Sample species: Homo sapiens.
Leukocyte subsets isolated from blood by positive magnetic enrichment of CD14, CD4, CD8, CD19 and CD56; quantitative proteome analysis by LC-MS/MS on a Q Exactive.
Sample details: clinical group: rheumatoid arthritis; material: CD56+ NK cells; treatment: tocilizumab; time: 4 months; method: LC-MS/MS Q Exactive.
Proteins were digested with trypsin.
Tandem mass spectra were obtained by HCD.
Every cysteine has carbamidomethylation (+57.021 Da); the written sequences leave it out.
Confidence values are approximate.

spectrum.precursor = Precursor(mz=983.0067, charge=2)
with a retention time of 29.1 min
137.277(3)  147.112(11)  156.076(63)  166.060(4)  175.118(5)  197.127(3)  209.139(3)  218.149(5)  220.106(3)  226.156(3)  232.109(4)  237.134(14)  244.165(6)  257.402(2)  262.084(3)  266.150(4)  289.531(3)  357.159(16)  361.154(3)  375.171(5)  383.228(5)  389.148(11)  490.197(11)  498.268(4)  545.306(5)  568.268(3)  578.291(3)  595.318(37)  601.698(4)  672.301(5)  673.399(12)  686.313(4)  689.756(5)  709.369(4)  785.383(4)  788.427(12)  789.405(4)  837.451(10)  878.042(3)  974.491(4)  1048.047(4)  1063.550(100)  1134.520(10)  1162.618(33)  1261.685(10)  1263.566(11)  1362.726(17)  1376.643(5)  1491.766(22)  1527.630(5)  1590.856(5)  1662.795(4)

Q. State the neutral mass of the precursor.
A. A neutral mass of 1963.999 Da follows from (m/z − 1.00728) × 2.

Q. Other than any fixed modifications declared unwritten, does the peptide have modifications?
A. Modifications to report: none.

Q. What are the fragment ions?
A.
mz,ion
175.118,y1
197.127,b2-H2O
262.084,internal TC
357.159,b3-H2O
361.154,internal TCV
375.171,b3
389.148,internal CVE
490.197,internal TCVE
498.268,y4
578.291,y5-NH3
595.318,y5
686.313,b6-H2O
709.369,y6
785.383,b7-H2O
837.451,y7
974.491,precursor-NH3²⁺
1063.550,y9
1162.618,y10
1261.685,y11
1362.726,y12
1491.766,y13
1590.856,y14

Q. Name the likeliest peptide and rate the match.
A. ITCVETVVPEKNPPPER (confidence 0.99)

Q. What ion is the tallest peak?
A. The signal at m/z 1063.550 corresponds to y9, namely the last 9 residues (PEKNPPPER), charge 1+.

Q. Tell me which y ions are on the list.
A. y1, y4, y5, y6, y7, y9, y10, y11, y12, y13 and y14.

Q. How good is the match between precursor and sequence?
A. The m/z calculates to 983.0091, so the error is -2.5 ppm.

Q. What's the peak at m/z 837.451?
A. The signal at m/z 837.451 corresponds to y7, namely the last 7 residues (KNPPPER), charge 1+.